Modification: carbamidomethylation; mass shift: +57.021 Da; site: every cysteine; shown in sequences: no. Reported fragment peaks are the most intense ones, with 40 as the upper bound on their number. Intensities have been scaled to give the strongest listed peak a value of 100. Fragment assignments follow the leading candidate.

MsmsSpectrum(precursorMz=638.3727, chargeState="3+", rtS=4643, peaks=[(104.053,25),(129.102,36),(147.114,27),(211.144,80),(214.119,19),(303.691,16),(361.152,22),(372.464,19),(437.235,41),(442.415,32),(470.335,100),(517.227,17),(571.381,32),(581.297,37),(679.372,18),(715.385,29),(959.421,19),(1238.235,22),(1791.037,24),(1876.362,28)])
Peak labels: [(147.114, "y1"), (470.335, "y4"), (571.381, "y5"), (214.119, "b3"), (361.152, "b4"), (715.385, "b8"), (129.102, "y1-H2O"), (104.053, "Imm-M")]
Interpretation: AAAM(ox)IGIAMGVGGLITPLIK
Estimated probability: 90%
Error: +3.8 ppm
Cleavages seen: 6 of 19
Protein match: Sodium/glutamate symporter (HMPREF9195_01427, A0AA87NRC1)
Position in protein: 225-244
Precursor neutral mass: 1912.096 Da
Order not shown by the fragments: I5-A8, M9-I15, P17-I19

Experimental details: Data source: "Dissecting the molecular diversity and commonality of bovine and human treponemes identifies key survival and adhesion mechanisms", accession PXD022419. Conditions of this sample: material: cell pellet. Proteolysis: trypsin. The instrument in this experiment was Q Exactive.